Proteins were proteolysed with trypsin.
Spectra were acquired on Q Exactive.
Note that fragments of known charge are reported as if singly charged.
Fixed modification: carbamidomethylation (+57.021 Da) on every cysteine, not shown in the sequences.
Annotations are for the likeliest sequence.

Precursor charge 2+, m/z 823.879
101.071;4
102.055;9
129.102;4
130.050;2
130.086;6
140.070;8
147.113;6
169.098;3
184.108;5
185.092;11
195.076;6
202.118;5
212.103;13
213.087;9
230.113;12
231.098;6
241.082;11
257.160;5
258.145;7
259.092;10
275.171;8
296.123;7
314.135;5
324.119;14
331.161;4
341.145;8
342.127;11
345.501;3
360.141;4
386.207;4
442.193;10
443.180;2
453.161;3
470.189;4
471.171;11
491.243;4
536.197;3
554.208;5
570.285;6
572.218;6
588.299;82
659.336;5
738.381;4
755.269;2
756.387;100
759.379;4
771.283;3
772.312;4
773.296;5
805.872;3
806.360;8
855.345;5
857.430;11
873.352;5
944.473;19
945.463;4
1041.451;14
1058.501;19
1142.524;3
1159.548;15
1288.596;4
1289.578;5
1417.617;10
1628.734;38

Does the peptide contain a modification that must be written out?
No, none to report.

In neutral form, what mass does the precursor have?
Using (m/z − 1.00728) × 2, the mass is 1645.743 Da.

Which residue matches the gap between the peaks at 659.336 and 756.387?
The gap amounts to 97.051; the matching residue is proline (P) at residue mass 97.053.

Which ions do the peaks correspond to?
* 101.071 = a1
* 102.055 = imm. E
* 129.102 = y1-H2O
* 130.086 = y1-NH3
* 147.113 = y1
* 169.098 = internal PA
* 185.092 = internal PS
* 202.118 = a2
* 212.103 = b2-H2O
* 213.087 = b2-NH3
* 230.113 = b2
* 231.098 = internal TE
* 241.082 = internal EE-H2O
* 257.160 = y2-H2O
* 258.145 = y2-NH3
* 259.092 = internal EE
* 275.171 = y2
* 296.123 = internal PSE-H2O
* 314.135 = internal PSE
* 331.161 = a3
* 341.145 = b3-H2O
* 342.127 = b3-NH3
* 360.141 = internal TEE
* 386.207 = y3-H2O
* 442.193 = internal PSEQ
* 470.189 = b4-H2O
* 471.171 = b4-NH3
* 491.243 = y4
* 570.285 = y5-H2O
* 572.218 = b5-NH3
* 588.299 = y5
* 659.336 = y6
* 738.381 = y7-H2O
* 756.387 = y7
* 772.312 = b7-H2O
* 773.296 = b7-NH3
* 857.430 = y8
* 873.352 = b8-H2O
* 944.473 = y9
* 1041.451 = b10-H2O
* 1058.501 = y10
* 1142.524 = y11-NH3
* 1159.548 = y11
* 1288.596 = y12
* 1417.617 = y13

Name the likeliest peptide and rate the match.
QTEETNSTPAPSEQK - 0.99

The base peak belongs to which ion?
It is y7 at m/z 756.387: the last 7 residues (PAPSEQK), charge 1+.

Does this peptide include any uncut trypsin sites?
None present.

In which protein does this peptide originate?
MARCKS-related protein 1-B (marcksl1b, Q6NWH2), residues 192 to 206.